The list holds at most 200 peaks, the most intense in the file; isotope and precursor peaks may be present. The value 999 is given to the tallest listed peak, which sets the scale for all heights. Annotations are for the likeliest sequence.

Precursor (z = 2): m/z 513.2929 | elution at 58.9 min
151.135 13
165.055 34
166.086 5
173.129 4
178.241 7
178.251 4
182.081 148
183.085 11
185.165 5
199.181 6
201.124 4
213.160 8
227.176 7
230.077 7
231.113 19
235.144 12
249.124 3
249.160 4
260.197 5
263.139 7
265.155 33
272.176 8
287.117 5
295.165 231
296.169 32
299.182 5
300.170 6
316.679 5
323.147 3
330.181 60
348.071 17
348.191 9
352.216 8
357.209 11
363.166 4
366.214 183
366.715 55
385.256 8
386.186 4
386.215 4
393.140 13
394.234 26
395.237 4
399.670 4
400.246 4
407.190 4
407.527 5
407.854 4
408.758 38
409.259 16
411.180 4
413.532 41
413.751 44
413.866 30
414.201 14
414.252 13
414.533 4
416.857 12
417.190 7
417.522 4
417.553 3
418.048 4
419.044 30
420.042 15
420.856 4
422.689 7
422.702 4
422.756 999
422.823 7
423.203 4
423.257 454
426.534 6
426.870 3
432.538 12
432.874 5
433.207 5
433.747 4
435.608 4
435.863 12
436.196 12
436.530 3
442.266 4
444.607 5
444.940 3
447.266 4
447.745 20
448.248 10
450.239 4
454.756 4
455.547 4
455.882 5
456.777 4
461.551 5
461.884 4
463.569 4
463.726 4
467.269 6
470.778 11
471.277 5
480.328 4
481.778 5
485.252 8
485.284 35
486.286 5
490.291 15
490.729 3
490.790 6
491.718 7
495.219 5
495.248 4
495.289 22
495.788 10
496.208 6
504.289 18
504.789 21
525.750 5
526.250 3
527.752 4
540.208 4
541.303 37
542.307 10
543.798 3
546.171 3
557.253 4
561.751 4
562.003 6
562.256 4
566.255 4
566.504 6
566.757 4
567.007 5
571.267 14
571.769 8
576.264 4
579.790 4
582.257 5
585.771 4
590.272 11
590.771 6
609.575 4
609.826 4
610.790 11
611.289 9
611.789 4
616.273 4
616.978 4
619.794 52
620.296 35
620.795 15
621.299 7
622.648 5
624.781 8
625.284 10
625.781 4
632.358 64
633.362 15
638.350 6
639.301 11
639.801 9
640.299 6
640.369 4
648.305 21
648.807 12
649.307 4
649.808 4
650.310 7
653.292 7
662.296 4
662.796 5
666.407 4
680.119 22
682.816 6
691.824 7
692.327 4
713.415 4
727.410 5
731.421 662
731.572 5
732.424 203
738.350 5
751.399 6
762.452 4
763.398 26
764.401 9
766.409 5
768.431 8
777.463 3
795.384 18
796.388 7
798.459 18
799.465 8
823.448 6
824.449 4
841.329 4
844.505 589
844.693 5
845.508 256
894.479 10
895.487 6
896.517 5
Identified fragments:
182.081 y1
295.165 y2
394.234 y3
541.303 y4
640.369 y5
727.410 y6
299.182 b3
386.215 b4
485.284 b5
632.358 b6
316.679 b6++
731.421 b7
366.214 b7++
844.505 b8
422.756 b8++
467.269 b5-H2O
713.415 b7-H2O
357.209 b7-H2O++
413.751 b8-H2O++
504.289 prec-H2O++
185.165 VL-CO internal
213.160 VL internal
183.085 y1 iso1
296.169 y2 iso1
366.715 b7++ iso1
395.237 y3 iso1
414.252 b8-H2O++ iso1
423.257 b8++ iso1
486.286 b5 iso1
504.789 prec-H2O++ iso1
542.307 y4 iso1
633.362 b6 iso1
732.424 b7 iso1
845.508 b8 iso1
Putative IDs:
* RAASVFVLY (99%)
Molecular formula: C49H76N12O12
Theoretical neutral mass: 1024.5706 Da
Precursor error: +0.7 ppm
Explained intensity: 74%
Cleavages seen: 6 of 8
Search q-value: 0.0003
From protein: DNA polymerase epsilon subunit 3 (POLE3, Q9NRF9)
Taxon: Homo sapiens
Measured neutral mass: 1024.571 Da
Order taken from the database: R1-A3

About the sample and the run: The material is from Homo sapiens. Sample details: material: CD34-enriched hematopoietic progenitor cells from mobilized blood; clinical group: benign (no hematological malignancy); extract: HLA class I peptides (W6/32 immunoaffinity); method: nano-LC-MS/MS, Orbitrap Fusion Lumos, CID, positive. The peptides were not produced by a protease digestion step. Peptides were fragmented with CID.